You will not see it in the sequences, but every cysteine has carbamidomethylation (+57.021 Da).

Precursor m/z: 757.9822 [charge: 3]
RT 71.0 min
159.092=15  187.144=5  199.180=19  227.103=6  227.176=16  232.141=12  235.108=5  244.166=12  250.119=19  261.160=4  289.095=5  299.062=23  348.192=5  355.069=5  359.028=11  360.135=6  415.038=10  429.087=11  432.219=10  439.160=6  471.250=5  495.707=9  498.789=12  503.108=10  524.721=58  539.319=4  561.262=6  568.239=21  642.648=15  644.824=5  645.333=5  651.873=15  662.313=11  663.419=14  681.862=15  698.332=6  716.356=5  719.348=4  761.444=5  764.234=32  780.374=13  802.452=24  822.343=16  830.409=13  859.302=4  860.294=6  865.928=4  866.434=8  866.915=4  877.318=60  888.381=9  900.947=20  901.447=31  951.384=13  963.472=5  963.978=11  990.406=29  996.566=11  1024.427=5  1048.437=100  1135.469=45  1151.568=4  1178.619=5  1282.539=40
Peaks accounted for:
int II-CO: 199.180
int PE: 227.103
int II: 227.176
y2: 232.141
int FS: 235.108
int IF: 261.160
b2: 289.095
int IFS: 348.192
b3: 360.135
y4: 432.219
y9²⁺: 524.721
y5: 561.262
y10²⁺: 568.239
y6: 662.313
b6: 764.234
y7: 822.343
b7-H2O: 859.302
b7-NH3: 860.294
b7: 877.318
y8: 951.384
b8: 990.406
y9: 1048.437
y10: 1135.469
y11: 1282.539
Ranked matches:
#1 CQACDEIIFSPECTEAEGR (confidence 0.99)
Modifications: only the fixed ones; Error: +0.2 ppm; Explained intensity: 56%; Bond coverage: 13 of 18; Species: Homo sapiens; Precursor neutral mass: 2270.925 Da; Residues the ladder does not order: C1-Q2, C4-E6, A16-E17, G18-R19

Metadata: Organism of origin: Homo sapiens. Conditions of this sample: strain: U2OS; extract: His10-SUMO-2 conjugate purification (denaturing). Cleavage enzyme: trypsin. Fragmentation type: HCD.